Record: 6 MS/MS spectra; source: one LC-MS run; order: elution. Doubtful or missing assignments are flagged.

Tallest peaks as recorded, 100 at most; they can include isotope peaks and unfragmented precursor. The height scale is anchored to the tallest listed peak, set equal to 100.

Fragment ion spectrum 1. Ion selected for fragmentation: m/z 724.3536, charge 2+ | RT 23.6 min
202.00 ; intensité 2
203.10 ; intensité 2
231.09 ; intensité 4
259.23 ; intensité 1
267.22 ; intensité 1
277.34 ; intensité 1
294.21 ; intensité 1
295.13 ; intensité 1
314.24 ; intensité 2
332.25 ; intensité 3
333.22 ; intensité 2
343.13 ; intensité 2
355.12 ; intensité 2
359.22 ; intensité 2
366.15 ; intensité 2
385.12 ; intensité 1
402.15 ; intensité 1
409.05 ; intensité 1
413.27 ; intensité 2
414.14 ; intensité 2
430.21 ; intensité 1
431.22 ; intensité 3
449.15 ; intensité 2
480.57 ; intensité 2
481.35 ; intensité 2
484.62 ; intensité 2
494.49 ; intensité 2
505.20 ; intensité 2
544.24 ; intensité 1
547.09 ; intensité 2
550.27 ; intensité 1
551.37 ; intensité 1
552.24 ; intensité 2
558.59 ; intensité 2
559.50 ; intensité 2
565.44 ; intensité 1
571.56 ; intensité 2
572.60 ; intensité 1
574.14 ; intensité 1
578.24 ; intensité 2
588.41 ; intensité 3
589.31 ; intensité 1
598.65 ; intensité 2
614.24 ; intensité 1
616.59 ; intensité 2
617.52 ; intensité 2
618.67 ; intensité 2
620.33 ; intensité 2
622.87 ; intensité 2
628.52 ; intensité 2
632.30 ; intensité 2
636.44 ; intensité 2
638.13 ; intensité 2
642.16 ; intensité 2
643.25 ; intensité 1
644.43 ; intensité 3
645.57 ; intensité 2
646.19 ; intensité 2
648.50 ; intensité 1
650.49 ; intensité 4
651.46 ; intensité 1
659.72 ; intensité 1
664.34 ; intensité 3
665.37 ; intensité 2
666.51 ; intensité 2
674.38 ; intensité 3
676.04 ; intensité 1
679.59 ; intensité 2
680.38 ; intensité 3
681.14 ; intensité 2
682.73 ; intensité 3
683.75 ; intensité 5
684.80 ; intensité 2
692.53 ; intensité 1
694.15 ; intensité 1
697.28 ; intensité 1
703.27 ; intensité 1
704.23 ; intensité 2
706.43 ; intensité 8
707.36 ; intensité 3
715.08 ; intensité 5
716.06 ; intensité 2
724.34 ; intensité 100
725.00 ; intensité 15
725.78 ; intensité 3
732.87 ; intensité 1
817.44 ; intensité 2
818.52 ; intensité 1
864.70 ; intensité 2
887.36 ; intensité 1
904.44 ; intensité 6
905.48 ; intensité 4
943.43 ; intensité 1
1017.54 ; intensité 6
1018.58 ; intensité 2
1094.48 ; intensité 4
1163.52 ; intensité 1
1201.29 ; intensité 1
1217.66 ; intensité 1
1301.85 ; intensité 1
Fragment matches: 333.22 y3+ +N(deam)AK, 589.31 y5+ +QQ, 703.27 y6+ +N, 817.44 y7+ +N, 904.44 y8+ +S, 1017.54 y9+ +I, 1217.66 y11+ +TV, 231.09 b2+ +TE, 332.25 b3+ +T, 431.22 b4+ +V, 544.24 b5+ +I, 314.24 b3-H2O+, 413.27 b4-H2O+, 715.08 precursor-H2O++, 818.52 y7+ isotope, 905.48 y8+ isotope, 1018.58 y9+ isotope
Best candidate: TETVISNNQQN(deam)AK
Reliability: 0.55
Also possible: TETVISNN(deam)QQNAK, probability 0.25; TETVISNNQQ(deam)NAK, probability 0.05
Localization is not certain.

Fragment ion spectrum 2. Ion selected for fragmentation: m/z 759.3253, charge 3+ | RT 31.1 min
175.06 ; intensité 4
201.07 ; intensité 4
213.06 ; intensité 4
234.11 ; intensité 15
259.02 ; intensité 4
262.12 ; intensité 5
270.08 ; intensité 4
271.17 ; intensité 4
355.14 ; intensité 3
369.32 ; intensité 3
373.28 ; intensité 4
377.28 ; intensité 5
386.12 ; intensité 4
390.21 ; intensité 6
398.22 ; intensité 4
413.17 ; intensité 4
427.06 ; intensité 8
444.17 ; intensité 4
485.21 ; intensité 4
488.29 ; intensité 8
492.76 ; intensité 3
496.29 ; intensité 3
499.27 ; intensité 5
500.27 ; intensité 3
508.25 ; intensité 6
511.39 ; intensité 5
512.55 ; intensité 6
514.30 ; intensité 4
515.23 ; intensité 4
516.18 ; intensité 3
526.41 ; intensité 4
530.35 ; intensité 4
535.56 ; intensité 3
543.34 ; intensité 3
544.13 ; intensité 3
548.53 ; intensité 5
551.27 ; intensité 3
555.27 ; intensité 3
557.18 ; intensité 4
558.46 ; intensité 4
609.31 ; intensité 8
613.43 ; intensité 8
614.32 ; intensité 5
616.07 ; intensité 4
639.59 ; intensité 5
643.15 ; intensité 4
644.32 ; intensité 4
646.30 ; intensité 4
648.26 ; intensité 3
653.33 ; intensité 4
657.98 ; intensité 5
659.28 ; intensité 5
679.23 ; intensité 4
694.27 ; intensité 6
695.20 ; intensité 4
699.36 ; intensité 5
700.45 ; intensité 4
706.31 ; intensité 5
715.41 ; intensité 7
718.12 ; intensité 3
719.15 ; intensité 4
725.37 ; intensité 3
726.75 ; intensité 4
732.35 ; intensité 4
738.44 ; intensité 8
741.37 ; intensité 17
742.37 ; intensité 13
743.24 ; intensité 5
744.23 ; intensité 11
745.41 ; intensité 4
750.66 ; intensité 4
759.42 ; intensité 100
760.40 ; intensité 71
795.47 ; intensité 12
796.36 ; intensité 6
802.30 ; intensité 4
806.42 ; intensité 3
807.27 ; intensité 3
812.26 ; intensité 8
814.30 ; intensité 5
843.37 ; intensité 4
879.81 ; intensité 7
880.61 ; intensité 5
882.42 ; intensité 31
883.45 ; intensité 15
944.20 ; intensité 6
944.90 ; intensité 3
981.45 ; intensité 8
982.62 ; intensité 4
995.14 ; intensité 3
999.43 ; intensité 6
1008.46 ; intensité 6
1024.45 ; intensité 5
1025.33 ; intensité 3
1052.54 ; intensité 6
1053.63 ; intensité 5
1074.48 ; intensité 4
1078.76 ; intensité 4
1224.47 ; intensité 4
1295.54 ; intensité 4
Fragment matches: 377.28 y3+ +TEK, 508.25 y4+ +M, 609.31 y5+ +T, 738.44 y6+ +E, 795.47 y7+ +G, 882.42 y8+ +S, 981.45 y9+ +V, 1052.54 y10+ +A, 744.23 y14++, 944.20 y18++, 262.12 b2+ +NF, 390.21 b3+ +Q, 1024.45 b9+, 548.53 b10++ +A, 1224.47 b11+ +E, 1295.54 b12+ +A, 648.26 b12++, 741.37 b14++ +VS, 234.11 a2+, 796.36 y7+ isotope, 883.45 y8+ isotope, 982.62 y9+ isotope, 1025.33 b9+ isotope, 1053.63 y10+ isotope
Best candidate: NFQEGVDPDAEAVSGETMTEK and a sodium ion in place of a proton (+21.982 Da), position not fixed by the fragments
Reliability: 0.90
Also possible: nothing close

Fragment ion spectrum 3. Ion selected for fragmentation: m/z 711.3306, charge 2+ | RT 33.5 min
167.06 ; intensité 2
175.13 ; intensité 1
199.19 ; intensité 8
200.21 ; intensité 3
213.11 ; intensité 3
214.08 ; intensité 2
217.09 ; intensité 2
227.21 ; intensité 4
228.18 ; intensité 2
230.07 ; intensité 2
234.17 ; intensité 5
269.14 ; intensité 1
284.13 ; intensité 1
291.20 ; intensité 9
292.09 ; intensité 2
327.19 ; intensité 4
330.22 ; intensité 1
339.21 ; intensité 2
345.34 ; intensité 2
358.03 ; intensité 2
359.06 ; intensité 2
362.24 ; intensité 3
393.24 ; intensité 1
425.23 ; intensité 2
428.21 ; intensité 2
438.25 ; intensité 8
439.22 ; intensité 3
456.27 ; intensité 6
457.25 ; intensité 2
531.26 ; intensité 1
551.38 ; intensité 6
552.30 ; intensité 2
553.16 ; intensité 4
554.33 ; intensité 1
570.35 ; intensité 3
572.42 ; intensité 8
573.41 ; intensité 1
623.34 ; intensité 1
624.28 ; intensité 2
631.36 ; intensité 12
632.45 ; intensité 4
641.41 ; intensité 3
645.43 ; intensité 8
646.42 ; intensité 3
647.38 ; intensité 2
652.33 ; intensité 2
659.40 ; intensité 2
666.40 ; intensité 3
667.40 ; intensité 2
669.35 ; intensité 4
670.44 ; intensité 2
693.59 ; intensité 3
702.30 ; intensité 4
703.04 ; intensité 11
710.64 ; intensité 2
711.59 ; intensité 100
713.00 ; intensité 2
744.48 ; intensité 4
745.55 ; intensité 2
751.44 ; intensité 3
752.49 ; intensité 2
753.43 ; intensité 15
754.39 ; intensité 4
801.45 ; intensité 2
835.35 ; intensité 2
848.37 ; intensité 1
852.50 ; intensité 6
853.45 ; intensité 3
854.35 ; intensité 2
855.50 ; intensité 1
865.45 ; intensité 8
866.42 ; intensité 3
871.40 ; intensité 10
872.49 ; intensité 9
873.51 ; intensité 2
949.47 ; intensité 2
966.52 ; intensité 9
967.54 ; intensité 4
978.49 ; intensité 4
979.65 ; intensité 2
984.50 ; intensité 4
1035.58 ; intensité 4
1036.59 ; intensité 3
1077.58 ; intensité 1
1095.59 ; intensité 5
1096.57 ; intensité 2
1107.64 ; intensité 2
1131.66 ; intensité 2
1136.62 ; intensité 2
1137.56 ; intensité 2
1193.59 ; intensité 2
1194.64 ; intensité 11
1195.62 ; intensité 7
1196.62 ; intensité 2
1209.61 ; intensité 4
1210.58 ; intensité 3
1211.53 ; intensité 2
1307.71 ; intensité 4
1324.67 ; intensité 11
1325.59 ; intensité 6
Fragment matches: 234.17 y2+ +SK, 291.20 y3+ +G, 438.25 y4+ +F, 551.38 y5+ +L, 666.40 y6+ +D, 753.43 y7+ +S, 852.50 y8+ +V, 966.52 y9+ +N, 1095.59 y10+ +E, 1209.61 y11+ +N, 1324.67 y12+ +N(deam), 213.11 b2+ +PN(deam), 327.19 b3+ +N, 456.27 b4+ +E, 570.35 b5+ +N, 669.35 b6+ +V, 871.40 b8+ +SD, 984.50 b9+ +L, 1131.66 b10+ +F, 949.47 y9-NH3+, 1077.58 y10-H2O+, 553.16 b5-NH3+, 652.33 b6-NH3+, 428.21 a4+, 702.30 precursor-H2O++, 457.25 b4+ isotope, 554.33 b5-NH3+ isotope, 667.40 y6+ isotope, 670.44 b6+ isotope, 754.39 y7+ isotope, 1096.57 y10+ isotope, 1210.58 y11+ isotope, 1325.59 y12+ isotope
Best candidate: PN(deam)NENVSDLFGSK
Reliability: 0.98
Also possible: nothing close
Matched intensity: 33% | Order not shown by the fragments: S12-K13

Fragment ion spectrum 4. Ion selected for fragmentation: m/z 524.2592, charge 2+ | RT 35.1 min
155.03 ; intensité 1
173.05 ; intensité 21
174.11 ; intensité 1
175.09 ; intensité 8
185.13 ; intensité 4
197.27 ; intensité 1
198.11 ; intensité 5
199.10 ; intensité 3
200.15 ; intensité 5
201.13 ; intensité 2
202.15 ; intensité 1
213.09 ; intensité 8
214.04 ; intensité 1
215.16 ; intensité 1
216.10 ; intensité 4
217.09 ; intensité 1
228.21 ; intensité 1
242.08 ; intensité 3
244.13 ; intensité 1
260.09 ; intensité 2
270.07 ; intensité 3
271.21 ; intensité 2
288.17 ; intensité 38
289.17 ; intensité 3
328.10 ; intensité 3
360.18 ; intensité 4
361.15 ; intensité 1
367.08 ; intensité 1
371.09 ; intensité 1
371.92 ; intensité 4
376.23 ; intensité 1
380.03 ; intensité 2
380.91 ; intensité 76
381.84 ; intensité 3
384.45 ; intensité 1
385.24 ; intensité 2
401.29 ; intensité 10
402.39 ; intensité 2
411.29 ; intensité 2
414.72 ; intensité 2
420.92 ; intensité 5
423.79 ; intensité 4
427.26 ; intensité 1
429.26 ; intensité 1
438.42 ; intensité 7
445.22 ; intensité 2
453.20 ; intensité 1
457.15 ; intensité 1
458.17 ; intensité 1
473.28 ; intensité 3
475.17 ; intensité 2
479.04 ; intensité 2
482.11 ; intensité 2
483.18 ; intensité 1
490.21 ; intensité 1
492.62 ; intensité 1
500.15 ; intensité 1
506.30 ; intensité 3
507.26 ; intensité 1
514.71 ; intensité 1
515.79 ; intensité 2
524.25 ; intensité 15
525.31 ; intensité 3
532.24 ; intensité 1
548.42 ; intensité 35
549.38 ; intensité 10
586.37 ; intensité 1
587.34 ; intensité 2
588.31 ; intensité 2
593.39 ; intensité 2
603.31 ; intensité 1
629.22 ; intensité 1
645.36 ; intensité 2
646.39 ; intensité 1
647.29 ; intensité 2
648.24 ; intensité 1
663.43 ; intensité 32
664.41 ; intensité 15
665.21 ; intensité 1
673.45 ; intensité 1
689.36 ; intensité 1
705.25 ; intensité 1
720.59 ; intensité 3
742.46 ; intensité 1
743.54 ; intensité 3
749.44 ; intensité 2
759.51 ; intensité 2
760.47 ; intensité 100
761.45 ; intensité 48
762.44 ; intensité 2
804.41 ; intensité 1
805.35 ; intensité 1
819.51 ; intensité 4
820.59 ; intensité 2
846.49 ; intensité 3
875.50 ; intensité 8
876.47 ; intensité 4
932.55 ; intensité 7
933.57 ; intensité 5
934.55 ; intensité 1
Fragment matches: 175.09 y1+ +R, 401.29 y3+ +II, 548.42 y4+ +F, 663.43 y5+ +D, 760.47 y6+ +P, 380.91 y6++, 875.50 y7+ +D, 438.42 y7++, 932.55 y8+ +G, 173.05 b2+ +N(deam)G, 647.29 b6+, 743.54 y6-NH3+, 270.07 b3-H2O+, 288.17 y2+ or b3+, 402.39 y3+ isotope, 549.38 y4+ isotope, 648.24 b6+ isotope, 664.41 y5+ isotope, 761.45 y6+ isotope, 876.47 y7+ isotope
Best candidate: N(deam)GDPDFIIR
Reliability: 0.98
Also possible: nothing close
Matched intensity: 71% | Order not shown by the fragments: none

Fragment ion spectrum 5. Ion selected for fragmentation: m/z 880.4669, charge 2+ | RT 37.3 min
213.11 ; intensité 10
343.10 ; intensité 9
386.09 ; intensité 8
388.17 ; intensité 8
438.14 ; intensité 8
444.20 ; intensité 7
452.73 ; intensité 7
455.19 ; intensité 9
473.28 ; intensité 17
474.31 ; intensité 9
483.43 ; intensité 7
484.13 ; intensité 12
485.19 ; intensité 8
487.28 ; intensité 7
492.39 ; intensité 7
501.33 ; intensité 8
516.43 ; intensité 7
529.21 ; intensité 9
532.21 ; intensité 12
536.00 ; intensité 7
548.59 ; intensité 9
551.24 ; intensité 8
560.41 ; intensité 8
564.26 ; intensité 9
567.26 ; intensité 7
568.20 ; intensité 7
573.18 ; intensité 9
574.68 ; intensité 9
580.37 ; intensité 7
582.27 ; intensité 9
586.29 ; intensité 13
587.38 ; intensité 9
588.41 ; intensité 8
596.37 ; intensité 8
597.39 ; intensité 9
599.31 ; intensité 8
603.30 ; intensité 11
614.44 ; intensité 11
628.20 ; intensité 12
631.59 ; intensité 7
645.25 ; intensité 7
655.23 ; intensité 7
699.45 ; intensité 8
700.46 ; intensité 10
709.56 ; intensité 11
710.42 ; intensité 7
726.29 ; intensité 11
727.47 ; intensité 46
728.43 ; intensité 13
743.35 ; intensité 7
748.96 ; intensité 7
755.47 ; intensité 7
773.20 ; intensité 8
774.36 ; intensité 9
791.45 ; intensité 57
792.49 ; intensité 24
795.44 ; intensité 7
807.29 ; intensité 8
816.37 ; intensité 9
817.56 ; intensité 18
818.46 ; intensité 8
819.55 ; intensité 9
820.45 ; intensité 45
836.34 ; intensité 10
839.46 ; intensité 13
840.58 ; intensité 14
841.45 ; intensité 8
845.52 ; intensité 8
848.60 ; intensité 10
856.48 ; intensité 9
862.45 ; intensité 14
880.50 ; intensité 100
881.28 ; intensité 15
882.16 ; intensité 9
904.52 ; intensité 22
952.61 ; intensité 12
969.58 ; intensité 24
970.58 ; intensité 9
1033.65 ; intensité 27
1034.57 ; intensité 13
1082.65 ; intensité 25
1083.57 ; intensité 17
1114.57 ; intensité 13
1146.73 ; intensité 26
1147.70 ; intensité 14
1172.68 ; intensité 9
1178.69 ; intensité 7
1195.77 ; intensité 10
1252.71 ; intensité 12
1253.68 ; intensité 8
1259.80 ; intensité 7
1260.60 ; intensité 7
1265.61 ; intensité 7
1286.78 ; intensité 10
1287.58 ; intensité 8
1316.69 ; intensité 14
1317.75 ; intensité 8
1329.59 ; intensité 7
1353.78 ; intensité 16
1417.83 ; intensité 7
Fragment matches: 791.45 y7+, 904.52 y8+ +I, 1033.65 y9+ +E, 1146.73 y10+ +L, 1259.80 y11+ +L, 1316.69 y12+ +G, 1417.83 y13+ +T, 343.10 b3+ +IN(deam)N, 444.20 b4+ +T, 501.33 b5+ +G, 614.44 b6+ +L, 727.47 b7+ +L, 856.48 b8+ +E, 969.58 b9+ +I, 596.37 b6-H2O+, 597.39 b6-NH3+, 839.46 b8-NH3+, 1252.71 b12-H2O+, 1353.78 b13-H2O+, 586.29 a6+, 699.45 a7+, 473.28 a5+ or y4-NH3+, 709.56 y13++ or b7-H2O+, 728.43 b7+ isotope, 792.49 y7+ isotope, 970.58 b9+ isotope, 1034.57 y9+ isotope, 1147.70 y10+ isotope, 1260.60 y11+ isotope, 1317.75 y12+ isotope
Best candidate: IN(deam)NTGLLEIPM(ox)GTTLR
Reliability: 0.75
Also possible: INN(deam)TGLLEIPM(ox)GTTLR, probability 0.25
Localization is not certain.

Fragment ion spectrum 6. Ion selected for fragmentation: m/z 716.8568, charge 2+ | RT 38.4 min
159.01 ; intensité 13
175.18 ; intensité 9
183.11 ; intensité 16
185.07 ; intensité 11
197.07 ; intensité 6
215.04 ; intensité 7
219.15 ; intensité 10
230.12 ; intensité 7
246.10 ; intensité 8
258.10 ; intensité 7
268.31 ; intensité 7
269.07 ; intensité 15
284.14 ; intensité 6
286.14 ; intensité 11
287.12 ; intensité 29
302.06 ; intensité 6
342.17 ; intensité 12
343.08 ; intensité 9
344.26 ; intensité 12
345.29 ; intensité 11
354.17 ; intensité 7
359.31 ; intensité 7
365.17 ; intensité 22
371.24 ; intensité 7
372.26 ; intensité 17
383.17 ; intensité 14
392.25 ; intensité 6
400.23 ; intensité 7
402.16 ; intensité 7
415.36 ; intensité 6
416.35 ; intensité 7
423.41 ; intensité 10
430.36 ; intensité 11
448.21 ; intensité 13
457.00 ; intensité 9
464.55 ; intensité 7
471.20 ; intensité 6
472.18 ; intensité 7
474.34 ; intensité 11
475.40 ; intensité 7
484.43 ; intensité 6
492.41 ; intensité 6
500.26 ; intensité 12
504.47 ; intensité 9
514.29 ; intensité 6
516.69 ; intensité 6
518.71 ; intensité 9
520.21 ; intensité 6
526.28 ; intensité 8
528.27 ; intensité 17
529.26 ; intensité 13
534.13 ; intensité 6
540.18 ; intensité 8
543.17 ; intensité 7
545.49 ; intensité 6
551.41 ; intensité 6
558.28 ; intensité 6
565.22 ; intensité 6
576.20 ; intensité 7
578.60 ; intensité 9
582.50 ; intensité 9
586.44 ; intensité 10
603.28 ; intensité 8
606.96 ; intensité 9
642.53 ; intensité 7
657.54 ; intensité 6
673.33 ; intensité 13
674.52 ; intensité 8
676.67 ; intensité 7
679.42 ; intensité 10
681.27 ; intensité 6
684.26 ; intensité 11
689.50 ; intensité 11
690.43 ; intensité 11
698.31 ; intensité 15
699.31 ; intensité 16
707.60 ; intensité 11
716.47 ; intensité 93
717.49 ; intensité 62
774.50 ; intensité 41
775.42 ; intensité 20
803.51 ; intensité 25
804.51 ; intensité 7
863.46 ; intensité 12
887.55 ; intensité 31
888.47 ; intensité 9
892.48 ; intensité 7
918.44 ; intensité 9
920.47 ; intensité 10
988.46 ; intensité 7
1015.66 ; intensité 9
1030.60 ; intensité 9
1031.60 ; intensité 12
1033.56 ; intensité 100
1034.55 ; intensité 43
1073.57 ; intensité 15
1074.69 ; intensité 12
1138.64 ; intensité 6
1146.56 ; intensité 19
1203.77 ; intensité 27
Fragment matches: 175.18 y1+ +R, 474.34 y3+ +WI, 603.28 y4+ +E, 690.43 y5+ +S, 803.51 y6+ +L, 918.44 y7+ +D, 1033.56 y8+ +N(deam), 1146.56 y9+ +I, 1203.77 y10+ +G, 230.12 b3+ +TGA, 287.12 b4+ +G, 400.23 b5+ +I, 673.33 y5-NH3+, 269.07 b4-H2O+, 372.26 a5+, 804.51 y6+ isotope, 1034.55 y8+ isotope
Best candidate: TGAGIN(deam)DLSEWIR
Reliability: 0.98
Also possible: nothing close
Matched intensity: 27% | Order not shown by the fragments: T1-A3, W11-I12

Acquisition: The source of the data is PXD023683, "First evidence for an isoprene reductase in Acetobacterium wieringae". The sample: organism: enrichment culture (Acetobacterium wieringae and Comamonas sp.); material: cells; medium: H2/bicarbonate minimal medium; treatment: isoprene; time: 10 days. Protein cleavage by trypsin. Precursors were fragmented using HCD; instrument: Orbitrap Fusion Lumos. Fragments were measured at unit resolution, so match them within 0.5 m/z.